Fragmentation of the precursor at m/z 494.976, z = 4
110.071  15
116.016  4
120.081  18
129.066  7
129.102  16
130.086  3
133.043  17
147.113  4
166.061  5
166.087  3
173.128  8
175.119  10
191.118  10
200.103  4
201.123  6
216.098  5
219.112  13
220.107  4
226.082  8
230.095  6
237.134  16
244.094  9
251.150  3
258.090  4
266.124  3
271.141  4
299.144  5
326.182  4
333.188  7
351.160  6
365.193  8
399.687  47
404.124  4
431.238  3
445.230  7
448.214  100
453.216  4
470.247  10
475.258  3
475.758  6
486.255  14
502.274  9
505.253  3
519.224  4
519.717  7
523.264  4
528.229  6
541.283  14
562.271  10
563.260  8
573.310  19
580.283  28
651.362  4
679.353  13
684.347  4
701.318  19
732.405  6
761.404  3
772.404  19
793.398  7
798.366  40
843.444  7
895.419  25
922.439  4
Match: VHQGTGVNEC[Carbamidomethyl]PPC[Carbamidomethyl]AHSAR
Probability correct: 99%
Theoretical neutral mass: 1975.8741 Da | Bond coverage: 15 of 17 | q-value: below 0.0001 | Organism: Mus musculus | Precursor neutral mass: 1975.875 Da
Peak labels:
110.07 imm H
133.04 imm C(cam)
175.12 y1
216.10 internal GTG
226.08 internal NE-H2O
230.10 internal C[Carbamidomethyl]P-CO
237.13 b2
244.09 internal NE
258.09 internal C[Carbamidomethyl]P
266.12 internal HQ
271.14 internal GVN
299.14 y8 3+
333.19 y3
351.16 y6 2+
365.19 b3
399.69 y7 2+
404.12 internal NEC[Carbamidomethyl]
448.21 y8 2+
453.22 y4-NH3
470.25 y4
505.25 b5-H2O
519.22 y14 3+
519.72 y9-NH3 2+
523.26 b5
528.23 y9 2+
541.28 y5
562.27 b6-H2O
563.26 b6-NH3
580.28 b6
679.35 b7
701.32 y6
793.40 b8
798.37 y7
895.42 y8
922.44 b9

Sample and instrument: Sample: Mus musculus. The study asks how changes in global protein synthesis rates alter protein degradation and dilution rates in mammalian cells. It combines live-cell imaging and modelling with label-free proteomics of mouse fibroblasts (NIH/3T3) and mouse embryonic stem cells (CGR8) treated with cycloheximide or DMSO vehicle. Proteins were digested with trypsin. Precursors were fragmented using HCD; instrument: Orbitrap Exploris 480.